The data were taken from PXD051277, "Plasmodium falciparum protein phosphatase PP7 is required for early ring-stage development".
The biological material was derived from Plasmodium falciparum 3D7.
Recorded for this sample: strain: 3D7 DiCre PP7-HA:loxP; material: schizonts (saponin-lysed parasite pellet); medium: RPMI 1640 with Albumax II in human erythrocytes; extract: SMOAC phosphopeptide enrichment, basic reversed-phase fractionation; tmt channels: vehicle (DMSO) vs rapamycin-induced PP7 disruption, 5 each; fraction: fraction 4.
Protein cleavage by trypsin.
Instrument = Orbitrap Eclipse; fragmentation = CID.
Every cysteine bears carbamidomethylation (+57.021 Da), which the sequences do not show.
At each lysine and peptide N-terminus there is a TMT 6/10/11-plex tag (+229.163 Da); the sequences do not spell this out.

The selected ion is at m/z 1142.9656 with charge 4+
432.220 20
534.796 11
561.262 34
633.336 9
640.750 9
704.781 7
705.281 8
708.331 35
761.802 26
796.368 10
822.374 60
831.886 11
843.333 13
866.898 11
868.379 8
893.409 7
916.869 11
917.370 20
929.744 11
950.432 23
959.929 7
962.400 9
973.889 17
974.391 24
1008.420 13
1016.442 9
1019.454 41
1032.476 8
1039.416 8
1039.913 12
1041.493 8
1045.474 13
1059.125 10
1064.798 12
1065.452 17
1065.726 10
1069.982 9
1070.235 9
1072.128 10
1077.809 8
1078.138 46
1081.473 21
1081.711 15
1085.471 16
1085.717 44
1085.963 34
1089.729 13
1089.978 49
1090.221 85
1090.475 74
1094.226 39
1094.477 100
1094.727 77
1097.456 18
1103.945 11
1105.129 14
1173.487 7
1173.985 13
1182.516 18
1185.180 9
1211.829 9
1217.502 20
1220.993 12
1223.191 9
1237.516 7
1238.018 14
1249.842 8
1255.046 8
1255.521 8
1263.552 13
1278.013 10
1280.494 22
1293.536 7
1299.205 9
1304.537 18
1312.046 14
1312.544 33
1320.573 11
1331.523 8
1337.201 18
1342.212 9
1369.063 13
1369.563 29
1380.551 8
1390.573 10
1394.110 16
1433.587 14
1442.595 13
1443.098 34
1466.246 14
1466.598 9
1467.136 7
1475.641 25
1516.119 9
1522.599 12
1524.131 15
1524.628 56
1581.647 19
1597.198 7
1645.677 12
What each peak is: 432.220 is y3+ +QER; 561.262 is y4+ +E; 708.331 is y5+ +F; 822.374 is y6+ +N; 893.409 is y7+ +A; 950.432 is y8+ +G; 1280.494 is y10+ +YS[+79.9663]; 640.750 is y10++; 704.781 is y11++ +Q; 1522.599 is y12+ +N; 761.802 is y12++; 843.333 is y13++ +Y; 916.869 is y14++ +F; 973.889 is y15++ +N; 1039.416 is y16++ +M; 534.796 is b5++; 796.368 is b9++; 831.886 is b10++ +A; 1008.420 is b13++ +S[+79.9663]GE; 1312.046 is b18++; 1369.063 is b19++ +N; 1442.595 is b20++ +F; 1524.131 is b21++ +Y; 1019.454 is y9-H3PO4+; 1182.516 is y10-H3PO4+; 633.336 is b7-H3PO4++; 1016.442 is b14-H3PO4++; 1089.978 is b15-H3PO4++; 1173.487 is b16-H2O++; 1173.985 is b16-NH3++; 1237.516 is b17-H2O++; 1433.587 is b20-H2O++; 705.281 is y11++ 13C; 917.370 is y14++ 13C; 974.391 is y15++ 13C; 1039.913 is y16++ 13C; 1090.475 is b15-H3PO4++ 13C; 1238.018 is b17-H2O++ 13C; 1312.544 is b18++ 13C; 1369.563 is b19++ 13C; 1443.098 is b20++ 13C
Candidate peptides:
  QS[+79.9663]SVKS[+79.9663]QNNAS[+79.9663]GENFSQMNFYNQYS[+79.9663]GANFEQER (50%)
  QSS[+79.9663]VKS[+79.9663]QNNAS[+79.9663]GENFSQMNFYNQYS[+79.9663]GANFEQER (30%)
  QS[+79.9663]S[+79.9663]VKSQNNAS[+79.9663]GENFSQMNFYNQYS[+79.9663]GANFEQER (15%)
From protein: Inner membrane complex protein 1c, putative (PF3D7_1003600, Q8IK01)
Residues: 215-247
Neutral mass: 4567.833 Da